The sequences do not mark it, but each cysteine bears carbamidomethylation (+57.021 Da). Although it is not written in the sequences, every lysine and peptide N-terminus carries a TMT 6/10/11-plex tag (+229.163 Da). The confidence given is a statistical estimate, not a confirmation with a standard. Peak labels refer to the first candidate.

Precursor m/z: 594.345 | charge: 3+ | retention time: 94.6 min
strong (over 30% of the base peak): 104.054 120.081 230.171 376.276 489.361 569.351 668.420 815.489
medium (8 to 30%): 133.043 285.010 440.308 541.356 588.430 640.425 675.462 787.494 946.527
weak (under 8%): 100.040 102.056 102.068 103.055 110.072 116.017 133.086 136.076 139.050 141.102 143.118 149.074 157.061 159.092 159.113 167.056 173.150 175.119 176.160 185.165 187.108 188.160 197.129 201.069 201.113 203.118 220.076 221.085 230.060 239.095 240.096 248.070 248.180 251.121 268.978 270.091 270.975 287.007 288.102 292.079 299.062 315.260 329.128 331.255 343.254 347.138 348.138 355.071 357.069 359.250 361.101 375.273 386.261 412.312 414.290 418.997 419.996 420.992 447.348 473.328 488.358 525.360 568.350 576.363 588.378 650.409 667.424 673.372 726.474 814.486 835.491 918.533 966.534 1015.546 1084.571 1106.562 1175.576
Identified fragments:
ion	m/z
y1 +K	376.276
y2 +L	489.361
y3 +V	588.430
y4 +S	675.462
y5 +C	835.491
y6 +M	966.534
b2 +PL	440.308
b3 +E	569.351
b4 +V	668.420
b5 +F	815.489
b6 +M	946.527
b7 +C	1106.562
y1-NH3	359.250
b4-H2O	650.409
b8-H2O	1175.576
a2	412.312
a3	541.356
a4	640.425
a5	787.494
a6	918.533
int(SV-CO)	159.113
int(SV)	187.108
int(CS-CO)	220.076
int(CS-H2O)	230.060
int(CS)	248.070
int(MC)	292.079
int(CSV-H2O)	329.128
int(CSV)	347.138
E immonium	102.056
M immonium	104.054
F immonium	120.081
C(cam) immonium	133.043
intact tag	230.171
Plausible peptides:
1. PLEVFMCSVLK, probability 99%
Modifications: only the fixed ones
Molecular formula: C76[13C]8H139N15[15N]2O20S2
Calculated mass: 1780.0033 Da
Cleavages seen: 9 of 10
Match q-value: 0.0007
Protein match: Small COPII coat GTPase SAR1B (Sar1b, Q9CQC9)
Taxon: Mus musculus
Neutral mass: 1780.013 Da

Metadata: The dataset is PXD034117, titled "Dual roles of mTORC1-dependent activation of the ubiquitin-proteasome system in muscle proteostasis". Sampled organism(s): Mus musculus. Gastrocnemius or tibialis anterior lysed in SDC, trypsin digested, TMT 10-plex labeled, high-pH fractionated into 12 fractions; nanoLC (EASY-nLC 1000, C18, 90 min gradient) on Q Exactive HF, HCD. Conditions of this sample: material: skeletal muscle. Protein digestion was performed with trypsin. The instrument in this experiment was Q Exactive HF.